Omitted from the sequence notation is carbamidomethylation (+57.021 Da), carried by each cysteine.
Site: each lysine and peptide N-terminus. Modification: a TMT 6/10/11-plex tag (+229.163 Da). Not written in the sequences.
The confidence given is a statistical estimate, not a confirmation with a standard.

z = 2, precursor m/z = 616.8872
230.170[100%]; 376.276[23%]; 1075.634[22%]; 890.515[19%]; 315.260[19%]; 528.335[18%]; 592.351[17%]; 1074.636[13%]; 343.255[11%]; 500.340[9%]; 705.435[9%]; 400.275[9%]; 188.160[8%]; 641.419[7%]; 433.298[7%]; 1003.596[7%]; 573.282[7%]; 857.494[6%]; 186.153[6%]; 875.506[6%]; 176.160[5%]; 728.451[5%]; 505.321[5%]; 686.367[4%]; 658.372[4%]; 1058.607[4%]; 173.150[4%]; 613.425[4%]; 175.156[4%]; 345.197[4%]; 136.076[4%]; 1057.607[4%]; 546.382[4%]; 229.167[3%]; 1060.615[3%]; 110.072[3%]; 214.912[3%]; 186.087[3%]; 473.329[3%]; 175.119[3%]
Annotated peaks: 376.276 -> y(1)+ | 505.321 -> y(2)+ | 592.351 -> y(3)+ | 705.435 -> y(4)+ | 890.515 -> y(6)+ | 343.255 -> b(1)+ | 400.275 -> b(2)+ | 528.335 -> b(3)+ | 641.419 -> b(4)+ | 728.451 -> b(5)+ | 857.494 -> b(6)+ | 315.260 -> a(1)+ | 500.340 -> a(3)+ | 613.425 -> a(4)+ | 230.170 -> tag ion
Ranking:
1. IGQLSEK, 0.98
PTMs: only the fixed ones | Precursor mass error: +4.6 ppm | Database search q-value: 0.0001 | Measured neutral mass: 1231.760 Da

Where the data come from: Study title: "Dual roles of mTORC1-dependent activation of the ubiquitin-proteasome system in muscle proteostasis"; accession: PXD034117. The material is from Mus musculus. Experimental condition: material: skeletal muscle. Digestion: trypsin. MS used: Q Exactive HF.